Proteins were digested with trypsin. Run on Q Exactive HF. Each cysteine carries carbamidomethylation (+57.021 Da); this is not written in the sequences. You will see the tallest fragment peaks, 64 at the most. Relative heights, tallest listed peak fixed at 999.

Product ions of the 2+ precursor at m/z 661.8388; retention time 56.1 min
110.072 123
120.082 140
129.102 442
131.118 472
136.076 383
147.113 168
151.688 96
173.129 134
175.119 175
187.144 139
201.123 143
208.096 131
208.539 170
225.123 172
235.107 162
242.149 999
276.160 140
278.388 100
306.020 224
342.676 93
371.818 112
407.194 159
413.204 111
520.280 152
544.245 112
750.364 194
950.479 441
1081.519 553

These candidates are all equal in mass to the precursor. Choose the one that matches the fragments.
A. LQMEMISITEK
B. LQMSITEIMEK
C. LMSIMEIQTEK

B (LQMSITEIMEK). Compare the matched b and y ions: 5 for A, 8 for B and 2 for C.

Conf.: 99%
Peak identities:
y1-H2O	129.102
y1	147.113
int. SI-CO	173.129
int. SI	201.123
b2-NH3	225.123
b2	242.149
y2	276.160
y3	407.194
y4	520.280
y6	750.364
y8	950.479
y9	1081.519